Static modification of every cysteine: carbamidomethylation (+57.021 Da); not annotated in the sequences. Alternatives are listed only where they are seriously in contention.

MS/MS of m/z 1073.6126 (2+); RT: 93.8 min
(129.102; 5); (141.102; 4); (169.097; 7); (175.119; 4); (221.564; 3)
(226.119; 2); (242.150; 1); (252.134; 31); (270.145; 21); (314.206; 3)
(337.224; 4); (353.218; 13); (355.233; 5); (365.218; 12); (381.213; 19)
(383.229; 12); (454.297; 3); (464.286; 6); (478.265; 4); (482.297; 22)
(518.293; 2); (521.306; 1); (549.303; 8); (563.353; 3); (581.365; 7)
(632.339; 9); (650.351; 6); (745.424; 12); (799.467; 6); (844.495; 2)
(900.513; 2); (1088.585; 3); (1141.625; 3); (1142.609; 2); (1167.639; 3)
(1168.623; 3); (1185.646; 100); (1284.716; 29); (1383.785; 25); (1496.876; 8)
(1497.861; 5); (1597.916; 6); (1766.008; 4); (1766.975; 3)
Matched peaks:
mz,ion
175.12,y1
518.29,y4
799.47,y7
900.51,y8
1088.59,y10
1185.65,y11
1284.72,y12
1383.79,y13
1496.88,y14
1597.92,y15
1766.01,y17
381.21,b4
478.27,b5
549.30,b6
650.35,b7
1167.64,y11-18
1168.62,y11-17
632.34,b7-18
745.42,b8-18
844.50,b9-18
353.22,a4
521.31,a6
141.10,internal PA-28
169.10,internal PA
252.13,internal PAT-18
270.15,internal PAT
314.21,internal TIV
383.23,internal PATI
482.30,internal PATIV
581.37,internal PATIVV
Possible sequences:
* (pyro)-QLGVPATIVVPSTTPALTIER 99%
PTMs: cyclisation to pyroglutamate on the N-terminus; Molecular formula: C97H164N24O30; Precursor neutral mass: 2145.211 Da; Order taken from the database: Q1-V4, S12-T13, P15-L17, T18-E20

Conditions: Sample: Homo sapiens. The sample: material: liver tissue; method: LC-MS/MS, Q Exactive HF. Protease used: trypsin. MS2 fragmentation method: HCD.